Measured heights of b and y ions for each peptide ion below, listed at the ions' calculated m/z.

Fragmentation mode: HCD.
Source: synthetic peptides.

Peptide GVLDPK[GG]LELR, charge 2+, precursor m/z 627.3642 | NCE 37
```text
157.10 = 130 <b2>
175.12 = 80 <y1>
270.18 = 30 <b3>
288.20 = 190 <y2>
417.25 = 50 <y3>
435.26 = 590 <y6^2+>
492.78 = 20 <y7^2+>
530.33 = 160 <y4>
772.47 = 110 <y5>
869.52 = 1000 <y6>
966.53 = 20 <b8>
984.55 = 220 <y7>
1097.63 = 80 <y8>
```

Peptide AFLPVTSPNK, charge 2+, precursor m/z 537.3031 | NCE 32
```text
147.11 = 90 <y1>
219.11 = 530 <b2>
261.16 = 50 <y2>
332.20 = 50 <b3>
358.21 = 210 <y3>
371.71 = 300 <y7^2+>
428.25 = 50 <y8^2+>
445.24 = 90 <y4>
546.29 = 230 <y5>
645.36 = 110 <y6>
742.41 = 1000 <y7>
855.49 = 120 <y8>
```

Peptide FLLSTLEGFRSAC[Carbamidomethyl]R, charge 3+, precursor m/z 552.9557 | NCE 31
```text
175.12 = 20 <y1>
261.16 = 150 <b2>
374.24 = 10 <b3>
427.21 = 40 <y7^2+>
491.73 = 20 <y8^2+>
548.27 = 40 <y9^2+>
598.80 = 100 <y10^2+>
642.31 = 450 <y11^2+>
698.85 = 1000 <y12^2+>
755.40 = 110 <y13^2+>
```

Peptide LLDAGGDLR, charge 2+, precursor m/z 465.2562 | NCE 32
```text
175.12 = 60 <y1>
227.18 = 150 <b2>
288.20 = 520 <y2>
342.20 = 100 <b3>
460.25 = 30 <y4>
517.27 = 200 <y5>
588.31 = 360 <y6>
703.34 = 1000 <y7>
816.42 = 160 <y8>
```

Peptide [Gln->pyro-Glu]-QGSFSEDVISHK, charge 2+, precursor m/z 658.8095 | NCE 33
```text
147.11 = 170 <y1>
169.06 = 20 <b2>
256.09 = 80 <b3>
284.17 = 440 <y2>
349.70 = 10 <y6^2+>
371.20 = 1000 <y3>
403.16 = 300 <b4>
414.22 = 20 <y7^2+>
457.73 = 250 <y8^2+>
484.29 = 510 <y4>
490.19 = 390 <b5>
531.27 = 150 <y9^2+>
574.78 = 60 <y10^2+>
583.36 = 320 <y5>
603.29 = 10 <y11^2+>
619.24 = 50 <b6>
698.38 = 590 <y6>
734.26 = 220 <b7>
827.43 = 520 <y7>
833.33 = 80 <b8>
914.46 = 810 <y8>
946.42 = 10 <b9>
1061.53 = 40 <y9>
1170.51 = 10 <b11>
```

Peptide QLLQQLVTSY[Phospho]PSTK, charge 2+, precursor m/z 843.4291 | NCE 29
```text
147.11 = 60 <y1>
242.15 = 340 <b2>
248.16 = 20 <y2>
355.23 = 330 <b3>
432.25 = 480 <y4>
483.29 = 160 <b4>
611.35 = 70 <b5>
675.27 = 190 <y5>
724.44 = 80 <b6>
762.31 = 210 <y6>
823.50 = 70 <b7>
863.35 = 1000 <y7>
962.42 = 710 <y8>
1075.51 = 530 <y9>
1203.57 = 70 <y10>
1331.62 = 30 <y11>
1444.71 = 210 <y12>
```

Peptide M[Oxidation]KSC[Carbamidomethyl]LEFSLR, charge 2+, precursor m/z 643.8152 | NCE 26
```text
175.12 = 90 <y1>
276.14 = 380 <b2>
288.20 = 30 <y2>
363.17 = 100 <b3>
375.24 = 80 <y3>
522.30 = 180 <y4>
523.20 = 30 <b4>
570.30 = 90 <y9^2+>
636.28 = 60 <b5>
651.35 = 190 <y5>
764.43 = 130 <y6>
912.40 = 30 <b7>
924.46 = 310 <y7>
1011.49 = 1000 <y8>
1112.51 = 10 <b9>
1139.59 = 40 <y9>
```